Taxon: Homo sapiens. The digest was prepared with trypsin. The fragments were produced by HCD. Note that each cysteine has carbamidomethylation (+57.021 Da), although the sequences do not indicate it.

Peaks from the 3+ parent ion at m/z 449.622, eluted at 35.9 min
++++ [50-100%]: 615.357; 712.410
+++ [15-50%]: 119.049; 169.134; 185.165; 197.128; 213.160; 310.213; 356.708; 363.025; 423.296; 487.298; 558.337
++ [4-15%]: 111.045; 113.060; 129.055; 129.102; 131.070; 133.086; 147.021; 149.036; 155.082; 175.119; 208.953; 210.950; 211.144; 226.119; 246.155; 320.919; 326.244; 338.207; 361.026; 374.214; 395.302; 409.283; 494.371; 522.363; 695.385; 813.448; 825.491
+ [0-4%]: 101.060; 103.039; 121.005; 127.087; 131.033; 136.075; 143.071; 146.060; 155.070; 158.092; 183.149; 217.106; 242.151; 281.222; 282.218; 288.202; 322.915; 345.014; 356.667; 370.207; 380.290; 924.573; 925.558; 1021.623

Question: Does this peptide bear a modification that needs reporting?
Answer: Modifications to report: none.

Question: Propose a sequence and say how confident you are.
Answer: LVLPVLPGALQAR
Reliability: very strong
Not ruled out: n/a

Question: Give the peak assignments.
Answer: {"int PG-CO": 127.09, "int PG": 155.08, "y1-NH3+": 158.09, "int PV-CO": 169.13, "y1+": 175.12, "int LP-CO": 183.15, "a2+": 185.17, "int PV": 197.13, "int LP": 211.14, "b2+": 213.16, "int PGA": 226.12, "int LQ": 242.15, "y2+": 246.16, "int VLP": 310.21, "b3+": 326.24, "y7++": 356.71, "int GALQ": 370.21, "y3+": 374.21, "a4+": 395.30, "int VLPV": 409.28, "b4+": 423.30, "y4+": 487.30, "a5+": 494.37, "b5+": 522.36, "y5+": 558.34, "y6+": 615.36, "y7-NH3+": 695.39, "y7+": 712.41, "y8+": 825.49, "y10+": 1021.62}